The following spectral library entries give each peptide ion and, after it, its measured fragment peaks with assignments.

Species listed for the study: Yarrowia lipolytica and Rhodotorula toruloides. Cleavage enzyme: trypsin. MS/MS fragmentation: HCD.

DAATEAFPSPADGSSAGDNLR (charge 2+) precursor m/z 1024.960
{"mz": 149.287, "i": 2}; {"mz": 149.397, "i": 3}
{"mz": 149.412, "i": 2}; {"mz": 159.075, "i": 2} <a2>
{"mz": 173.092, "i": 2} <internal-AT>; {"mz": 175.118, "i": 2} <y1>
{"mz": 178.324, "i": 4}; {"mz": 187.070, "i": 3} <b2>
{"mz": 213.086, "i": 2} <internal-TE-H2O>; {"mz": 231.096, "i": 2} <internal-TE>
{"mz": 244.129, "i": 1} <internal-AAT>; {"mz": 258.107, "i": 5} <b3>
{"mz": 284.123, "i": 3} <internal-PAD>; {"mz": 302.134, "i": 6} <internal-ATE>
{"mz": 329.145, "i": 2}; {"mz": 341.144, "i": 4} <b4-H2O>
{"mz": 355.159, "i": 2}; {"mz": 359.155, "i": 3} <b4>
{"mz": 373.172, "i": 2} <internal-AATE>; {"mz": 402.244, "i": 6} <y3>
{"mz": 431.195, "i": 2}; {"mz": 444.207, "i": 2}
{"mz": 452.177, "i": 2}; {"mz": 470.187, "i": 8} <b5-H2O>
{"mz": 476.213, "i": 3}; {"mz": 488.200, "i": 5} <b5>
{"mz": 523.217, "i": 3}; {"mz": 531.242, "i": 2} <a6>
{"mz": 541.224, "i": 11} <b6-H2O>; {"mz": 559.236, "i": 13} <b6>
{"mz": 574.297, "i": 2} <y5>; {"mz": 580.268, "i": 3} <y12^2>
{"mz": 580.775, "i": 4} <y12^2 isotope>; {"mz": 617.255, "i": 3}
{"mz": 635.265, "i": 1}; {"mz": 661.288, "i": 2}
{"mz": 670.287, "i": 1}; {"mz": 672.312, "i": 5} <y14^2>
{"mz": 672.814, "i": 8} <y14^2 isotope>; {"mz": 678.301, "i": 2}
{"mz": 688.293, "i": 6} <b7-H2O>; {"mz": 706.301, "i": 8} <b7>
{"mz": 732.359, "i": 1} <y7>; {"mz": 737.348, "i": 1}
{"mz": 745.845, "i": 3} <y15^2>; {"mz": 746.347, "i": 9}
{"mz": 876.415, "i": 10} <y9>; {"mz": 991.442, "i": 2} <y10>
{"mz": 992.438, "i": 3}; {"mz": 1159.533, "i": 9} <y12>
{"mz": 1160.537, "i": 13} <y12 isotope>; {"mz": 1161.523, "i": 1}
{"mz": 1246.565, "i": 4} <y13>; {"mz": 1247.562, "i": 8}
{"mz": 1325.586, "i": 2}; {"mz": 1326.611, "i": 6}
{"mz": 1343.614, "i": 56} <y14>; {"mz": 1344.616, "i": 100}
{"mz": 1344.917, "i": 2}; {"mz": 1490.691, "i": 7} <y15>
{"mz": 1491.683, "i": 17}; {"mz": 1561.713, "i": 2} <y16>
{"mz": 1562.720, "i": 7}; {"mz": 1691.767, "i": 2}
Conf.: 99%

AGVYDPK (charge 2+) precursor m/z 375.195
{"mz": 129.065, "i": 6} <b2>; {"mz": 129.102, "i": 16} <y1-H2O>
{"mz": 130.086, "i": 2} <y1-NH3>; {"mz": 136.075, "i": 9} <immonium Y>
{"mz": 147.112, "i": 11} <y1>; {"mz": 157.097, "i": 3} <internal-GV>
{"mz": 175.119, "i": 7}; {"mz": 178.315, "i": 1}
{"mz": 183.112, "i": 3}; {"mz": 201.087, "i": 2}
{"mz": 209.128, "i": 2}; {"mz": 226.155, "i": 14} <y2-H2O>
{"mz": 228.134, "i": 5} <b3>; {"mz": 235.144, "i": 4} <internal-VY-CO>
{"mz": 236.940, "i": 2}; {"mz": 244.092, "i": 2}
{"mz": 244.165, "i": 100} <y2>; {"mz": 263.139, "i": 1} <internal-VY>
{"mz": 278.941, "i": 1}; {"mz": 279.097, "i": 5} <internal-YD>
{"mz": 294.955, "i": 13}; {"mz": 296.908, "i": 2}
{"mz": 296.946, "i": 80}; {"mz": 312.965, "i": 1}
{"mz": 314.919, "i": 2}; {"mz": 314.955, "i": 49}
{"mz": 315.165, "i": 2}; {"mz": 338.900, "i": 2}
{"mz": 340.161, "i": 1}; {"mz": 356.910, "i": 12}
{"mz": 356.956, "i": 10}; {"mz": 359.192, "i": 3} <y3>
{"mz": 378.165, "i": 4} <internal-VYD>; {"mz": 435.187, "i": 1} <internal-GVYD>
{"mz": 478.231, "i": 1}; {"mz": 522.256, "i": 15} <y4>
{"mz": 621.324, "i": 6} <y5>; {"mz": 678.345, "i": 18} <y6>
Conf.: 99%

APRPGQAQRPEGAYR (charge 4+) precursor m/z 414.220
{"mz": 110.071, "i": 1}; {"mz": 112.086, "i": 2} <immonium R-NH3>
{"mz": 133.402, "i": 1}; {"mz": 136.075, "i": 3} <immonium Y>
{"mz": 136.086, "i": 1}; {"mz": 141.101, "i": 1} <a2>
{"mz": 145.096, "i": 1}; {"mz": 155.080, "i": 2} <internal-PG>
{"mz": 158.091, "i": 2} <y1-NH3>; {"mz": 175.118, "i": 4} <y1>
{"mz": 178.313, "i": 2}; {"mz": 185.103, "i": 2}
{"mz": 195.112, "i": 1}; {"mz": 205.607, "i": 1}
{"mz": 213.135, "i": 2}; {"mz": 226.176, "i": 1}
{"mz": 248.652, "i": 3}; {"mz": 254.160, "i": 11} <internal-PR>
{"mz": 254.652, "i": 4}; {"mz": 268.651, "i": 2}
{"mz": 304.169, "i": 2} <b6^2>; {"mz": 325.197, "i": 1} <b3>
{"mz": 338.183, "i": 1} <y2>; {"mz": 346.670, "i": 1} <y6^2>
{"mz": 392.203, "i": 13}; {"mz": 392.454, "i": 3}
{"mz": 396.460, "i": 8} <y14^4>; {"mz": 396.710, "i": 2} <y14^4 isotope>
{"mz": 424.720, "i": 3} <y7^2>; {"mz": 425.263, "i": 2}
{"mz": 438.217, "i": 3}; {"mz": 443.893, "i": 2} <y12^3>
{"mz": 446.249, "i": 2}; {"mz": 466.239, "i": 4} <y4>
{"mz": 479.273, "i": 2} <b5>; {"mz": 480.241, "i": 2} <y8-NH3^2>
{"mz": 488.750, "i": 11} <y8^2>; {"mz": 490.252, "i": 8}
{"mz": 495.926, "i": 16} <y13^3>; {"mz": 522.602, "i": 22}
{"mz": 524.270, "i": 21} <y9^2>; {"mz": 528.184, "i": 3}
{"mz": 528.278, "i": 100} <y14^3>; {"mz": 528.371, "i": 2}
{"mz": 534.297, "i": 2}; {"mz": 536.294, "i": 3} <internal-PRPGQ>
{"mz": 539.308, "i": 2}; {"mz": 579.788, "i": 5} <y10-NH3^2>
{"mz": 588.303, "i": 2} <y10^2>; {"mz": 607.330, "i": 4} <b6>
{"mz": 608.298, "i": 2} <y11-NH3^2>; {"mz": 616.808, "i": 4} <y11^2>
{"mz": 623.329, "i": 2} <b12^2>; {"mz": 656.825, "i": 3} <y12-NH3^2>
{"mz": 665.336, "i": 16} <y12^2>; {"mz": 690.860, "i": 2}
{"mz": 692.336, "i": 8} <y6>; {"mz": 705.355, "i": 1}
{"mz": 1359.997, "i": 2}
Conf.: 99%